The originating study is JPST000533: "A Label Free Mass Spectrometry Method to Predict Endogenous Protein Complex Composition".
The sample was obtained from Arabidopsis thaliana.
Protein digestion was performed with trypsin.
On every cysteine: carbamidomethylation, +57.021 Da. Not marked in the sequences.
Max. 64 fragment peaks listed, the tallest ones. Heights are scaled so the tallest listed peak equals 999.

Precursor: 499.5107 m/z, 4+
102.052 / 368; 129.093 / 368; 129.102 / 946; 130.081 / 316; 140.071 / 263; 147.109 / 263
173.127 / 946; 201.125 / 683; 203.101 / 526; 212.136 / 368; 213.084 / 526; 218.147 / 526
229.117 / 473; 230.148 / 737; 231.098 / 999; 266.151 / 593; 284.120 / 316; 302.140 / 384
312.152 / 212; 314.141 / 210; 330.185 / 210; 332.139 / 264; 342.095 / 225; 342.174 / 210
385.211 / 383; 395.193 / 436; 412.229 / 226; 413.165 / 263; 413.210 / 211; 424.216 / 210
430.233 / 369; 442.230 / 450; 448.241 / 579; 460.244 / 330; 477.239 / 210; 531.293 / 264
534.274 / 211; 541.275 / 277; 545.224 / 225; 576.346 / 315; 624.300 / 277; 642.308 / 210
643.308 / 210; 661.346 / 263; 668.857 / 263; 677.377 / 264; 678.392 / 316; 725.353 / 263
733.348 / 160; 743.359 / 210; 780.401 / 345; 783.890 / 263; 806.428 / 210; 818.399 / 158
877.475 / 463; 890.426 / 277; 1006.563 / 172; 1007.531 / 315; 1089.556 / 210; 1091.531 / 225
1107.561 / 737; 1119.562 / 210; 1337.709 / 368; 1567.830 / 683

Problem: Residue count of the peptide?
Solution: The peptide is 18 residues long.

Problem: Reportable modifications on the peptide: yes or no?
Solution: No, nothing to report.

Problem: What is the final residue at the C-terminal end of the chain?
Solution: K (lysine).

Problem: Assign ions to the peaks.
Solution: 218.15: y2+ +AK, 448.24: y4+ +TE, 576.35: y5+ +K, 677.38: y6+ +T, 806.43: y7+ +E, 877.48: y8+ +A, 1107.56: y10+ +TE, 668.86: y12++ +TK, 783.89: y14++ +TE, 229.12: b2+ +VE, 129.10: y1-H2O+, 430.23: y4-H2O+, 330.19: y6-H2O++, 1089.56: y10-H2O+, 312.15: b3-H2O+, 201.13: a2+, 460.24: internal-TETK

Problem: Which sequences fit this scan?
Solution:
1. VETVTETKTEAETKTEAK (prob. 0.99)

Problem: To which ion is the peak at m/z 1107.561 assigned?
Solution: That's y10+ at m/z 1107.561, in other words the last 10 residues (TEAETKTEAK), charge 1+.

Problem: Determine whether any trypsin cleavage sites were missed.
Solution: Missed sites: 2, after K8 and K14.